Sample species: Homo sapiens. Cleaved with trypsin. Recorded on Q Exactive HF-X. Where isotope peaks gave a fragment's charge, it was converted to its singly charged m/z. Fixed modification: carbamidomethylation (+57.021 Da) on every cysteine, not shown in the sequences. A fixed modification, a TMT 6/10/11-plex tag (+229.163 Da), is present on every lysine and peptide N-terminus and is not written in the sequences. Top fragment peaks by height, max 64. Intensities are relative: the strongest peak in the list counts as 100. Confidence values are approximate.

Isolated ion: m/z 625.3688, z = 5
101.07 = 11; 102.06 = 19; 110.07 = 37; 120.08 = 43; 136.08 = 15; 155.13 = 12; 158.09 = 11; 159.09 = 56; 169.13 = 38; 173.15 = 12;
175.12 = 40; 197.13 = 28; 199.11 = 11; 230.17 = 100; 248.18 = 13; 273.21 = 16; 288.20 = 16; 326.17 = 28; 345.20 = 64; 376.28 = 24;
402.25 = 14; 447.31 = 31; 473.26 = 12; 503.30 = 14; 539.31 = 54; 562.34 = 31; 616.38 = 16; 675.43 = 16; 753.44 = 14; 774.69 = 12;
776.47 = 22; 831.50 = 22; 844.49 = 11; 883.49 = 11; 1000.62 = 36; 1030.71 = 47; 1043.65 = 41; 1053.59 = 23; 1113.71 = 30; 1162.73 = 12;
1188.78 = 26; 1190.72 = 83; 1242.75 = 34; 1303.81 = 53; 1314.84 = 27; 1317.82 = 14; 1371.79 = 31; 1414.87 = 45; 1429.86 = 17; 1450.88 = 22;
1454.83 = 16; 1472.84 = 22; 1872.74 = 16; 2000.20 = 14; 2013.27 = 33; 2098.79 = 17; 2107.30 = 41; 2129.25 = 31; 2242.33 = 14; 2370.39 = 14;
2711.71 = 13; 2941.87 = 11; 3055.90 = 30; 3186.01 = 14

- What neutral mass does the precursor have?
  3121.808 Da, found by subtracting 1.00728 from the m/z and multiplying the difference by 5.

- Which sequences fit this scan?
  QDLKGLEETVAKELQTLHNLR [0.95]

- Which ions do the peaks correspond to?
  230.17  intact tag
539.31  y4
175.12  y1
110.07  imm(H)
1000.62  b5
1242.75  b7
1371.79  b8
2129.25  b13
1113.71  b6
1053.59  y16-NH3++
1472.84  b9
776.47  y11++
102.06  imm(E)
1454.83  b9-H2O
288.20  y2
402.25  y3
2242.33  b14
2000.20  b12
753.44  y6
2370.39  b15
473.26  b2
101.07  imm(Q)
158.09  y1-NH3

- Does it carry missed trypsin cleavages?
  2 left uncut: after K4 and K12.

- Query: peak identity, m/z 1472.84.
  The peak at m/z 1472.84 comes from b9, that is, the first 9 residues (QDLKGLEET), charge 1+.